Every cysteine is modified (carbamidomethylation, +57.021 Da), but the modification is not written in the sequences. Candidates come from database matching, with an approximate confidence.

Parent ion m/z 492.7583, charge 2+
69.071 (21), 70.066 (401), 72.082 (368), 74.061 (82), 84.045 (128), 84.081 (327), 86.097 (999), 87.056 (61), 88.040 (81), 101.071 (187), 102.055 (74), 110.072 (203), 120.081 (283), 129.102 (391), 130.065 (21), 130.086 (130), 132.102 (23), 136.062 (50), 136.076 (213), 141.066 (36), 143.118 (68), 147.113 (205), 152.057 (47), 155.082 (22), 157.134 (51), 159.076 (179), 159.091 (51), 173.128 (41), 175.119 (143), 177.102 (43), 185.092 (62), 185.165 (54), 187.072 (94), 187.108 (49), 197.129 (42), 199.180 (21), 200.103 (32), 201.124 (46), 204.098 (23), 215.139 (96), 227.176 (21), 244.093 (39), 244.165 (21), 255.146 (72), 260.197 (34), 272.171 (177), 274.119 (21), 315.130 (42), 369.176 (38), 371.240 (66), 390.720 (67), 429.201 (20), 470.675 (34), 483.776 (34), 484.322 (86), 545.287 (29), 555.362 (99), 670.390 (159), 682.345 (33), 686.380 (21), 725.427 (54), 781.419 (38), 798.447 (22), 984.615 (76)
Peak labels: 70.066 -> imm(P) | 72.082 -> imm(V) | 84.045 -> imm(Q-NH3) | 86.097 -> imm(L/I) | 88.040 -> a1+ | 101.071 -> imm(Q) | 159.076 -> a2+ | 175.119 -> y1+ | 187.072 -> b2+ | 197.129 -> internal VP | 200.103 -> internal AQ | 244.093 -> internal QD | 255.146 -> y2-NH3+ | 272.171 -> y2+ | 315.130 -> b3+ | 371.240 -> y3+ | 390.720 -> y7-H2O++ | 484.322 -> y4+ | 555.362 -> y5+ | 670.390 -> y6+ | 781.419 -> y7-NH3+ | 798.447 -> y7+
Peptide call: DAQDALVPR - confident, 99%
Molecular formula: C41H69N13O15; Calculated mass: 983.5036 Da; Mass error: -1.6 ppm; Bond coverage: 7 of 8; Neutral mass: 983.502 Da

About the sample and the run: The biological material was derived from Mus musculus. Experimental condition: strain: NOD; material: pancreatic islets. The digest was prepared with trypsin. Spectrometer: timsTOF. Charge deconvolution was applied to those fragments whose charge was readable.